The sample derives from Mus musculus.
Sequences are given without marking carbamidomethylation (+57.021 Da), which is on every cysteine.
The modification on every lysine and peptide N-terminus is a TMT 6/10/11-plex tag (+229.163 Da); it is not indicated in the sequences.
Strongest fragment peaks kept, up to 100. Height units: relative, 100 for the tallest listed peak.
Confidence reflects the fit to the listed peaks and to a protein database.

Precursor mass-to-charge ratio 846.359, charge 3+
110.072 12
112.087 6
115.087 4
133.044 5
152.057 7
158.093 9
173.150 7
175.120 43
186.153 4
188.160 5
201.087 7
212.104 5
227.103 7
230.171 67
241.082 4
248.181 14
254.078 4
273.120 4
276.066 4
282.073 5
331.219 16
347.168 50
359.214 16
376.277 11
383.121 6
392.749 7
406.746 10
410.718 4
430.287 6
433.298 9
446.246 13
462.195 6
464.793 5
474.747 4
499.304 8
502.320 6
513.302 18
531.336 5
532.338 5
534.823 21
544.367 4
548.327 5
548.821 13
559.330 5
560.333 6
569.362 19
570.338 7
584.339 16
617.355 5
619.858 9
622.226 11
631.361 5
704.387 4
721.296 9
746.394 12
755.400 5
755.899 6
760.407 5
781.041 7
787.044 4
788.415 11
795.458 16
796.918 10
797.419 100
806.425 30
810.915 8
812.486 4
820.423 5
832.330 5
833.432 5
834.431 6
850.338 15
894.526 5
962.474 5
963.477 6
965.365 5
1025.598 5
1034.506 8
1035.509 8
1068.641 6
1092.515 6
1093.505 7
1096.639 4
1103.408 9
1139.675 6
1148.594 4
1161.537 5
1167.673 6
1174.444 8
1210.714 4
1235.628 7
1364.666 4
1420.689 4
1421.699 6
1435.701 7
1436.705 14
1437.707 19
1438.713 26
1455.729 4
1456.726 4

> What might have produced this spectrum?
{"TVRPEVNAAAS[+79.9663]S[+79.9663]DEVCDGDR": 0.99}

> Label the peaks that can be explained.
112.087 imm R-NH3, 133.044 imm C(cam), 158.093 y(1)-NH3, 175.120 y(1), 230.171 tag ion, 273.120 y(2)-NH3, 331.219 b(1), 347.168 y(3), 406.746 b(5)²⁺, 430.287 b(2), 462.195 y(4), 513.302 b(7)²⁺, 548.821 b(8)²⁺, 569.362 b(3)-NH3, 584.339 b(9)²⁺, 619.858 b(10)²⁺, 622.226 y(5), 721.296 y(6), 795.458 b(5)-NH3, 812.486 b(5), 832.330 y(7)-H2O, 850.338 y(7), 894.526 b(6)-NH3, 965.365 y(8), 1025.598 b(7), 1068.641 a(8), 1096.639 b(8), 1139.675 a(9), 1167.673 b(9)

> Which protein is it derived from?
Lysine-specific demethylase PHF2 (Phf2, Q9WTU0), residues 448 to 467.

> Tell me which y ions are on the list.
y1, y3, y4, y5, y6, y7 and y8.